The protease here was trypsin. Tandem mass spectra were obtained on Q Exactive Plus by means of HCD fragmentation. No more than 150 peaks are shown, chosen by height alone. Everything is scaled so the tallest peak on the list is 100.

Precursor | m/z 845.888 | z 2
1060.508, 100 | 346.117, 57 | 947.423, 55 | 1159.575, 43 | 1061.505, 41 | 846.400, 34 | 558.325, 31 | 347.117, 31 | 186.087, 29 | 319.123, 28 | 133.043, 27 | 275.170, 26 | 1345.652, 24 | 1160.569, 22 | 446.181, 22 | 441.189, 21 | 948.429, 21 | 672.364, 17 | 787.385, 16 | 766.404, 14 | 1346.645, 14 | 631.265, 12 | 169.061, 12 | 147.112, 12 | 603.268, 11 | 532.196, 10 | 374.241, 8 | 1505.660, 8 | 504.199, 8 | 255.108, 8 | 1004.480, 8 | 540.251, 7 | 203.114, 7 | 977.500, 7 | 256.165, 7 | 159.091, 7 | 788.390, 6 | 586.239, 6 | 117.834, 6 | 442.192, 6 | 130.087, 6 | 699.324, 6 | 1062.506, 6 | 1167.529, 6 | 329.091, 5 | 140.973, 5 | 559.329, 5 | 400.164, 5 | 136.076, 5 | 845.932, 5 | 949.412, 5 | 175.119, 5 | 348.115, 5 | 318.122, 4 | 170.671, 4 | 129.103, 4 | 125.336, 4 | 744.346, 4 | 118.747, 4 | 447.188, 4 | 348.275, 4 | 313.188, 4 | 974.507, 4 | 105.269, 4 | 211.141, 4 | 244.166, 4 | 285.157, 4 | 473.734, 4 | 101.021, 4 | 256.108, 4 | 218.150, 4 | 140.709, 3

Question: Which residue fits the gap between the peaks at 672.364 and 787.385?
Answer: With a residue mass of 115.027, aspartate (D) matches the gap of 115.021.

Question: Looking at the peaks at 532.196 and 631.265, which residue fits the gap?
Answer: Between the peaks lies a gap of 99.069, matching valine (V), for which the residue mass is 99.068.

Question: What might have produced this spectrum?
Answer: GQC[Carbamidomethyl]WVLC[Carbamidomethyl]DNPSVGAK
Conf.: firm

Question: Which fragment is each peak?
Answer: 129.103 = y1-H2O; 130.087 = y1-NH3; 133.043 = imm(C(cam)); 147.112 = y1; 159.091 = imm(W); 169.061 = b2-NH3; 186.087 = b2; 218.150 = y2; 275.170 = y3; 318.122 = a3; 319.123 = internal C[Carbamidomethyl]W-CO; 329.091 = b3-NH3; 346.117 = b3; 347.117 = internal C[Carbamidomethyl]W; 374.241 = y4; 446.181 = internal C[Carbamidomethyl]WV; 447.188 = internal C[Carbamidomethyl]WV 13C; 504.199 = a4; 532.196 = b4; 558.325 = y6; 559.329 = y6 13C; 603.268 = a5; 631.265 = b5; 672.364 = y7; 744.346 = b6; 787.385 = y8; 788.390 = y8 13C; 947.423 = y9; 948.429 = y9 13C; 1060.508 = y10; 1061.505 = y10 13C; 1062.506 = y10 13C2; 1159.575 = y11; 1160.569 = y11 13C; 1345.652 = y12; 1346.645 = y12 13C

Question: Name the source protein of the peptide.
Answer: Peptidase S26 domain-containing protein (AXG93_2255s1140, A0A176W907), residues 127 to 141.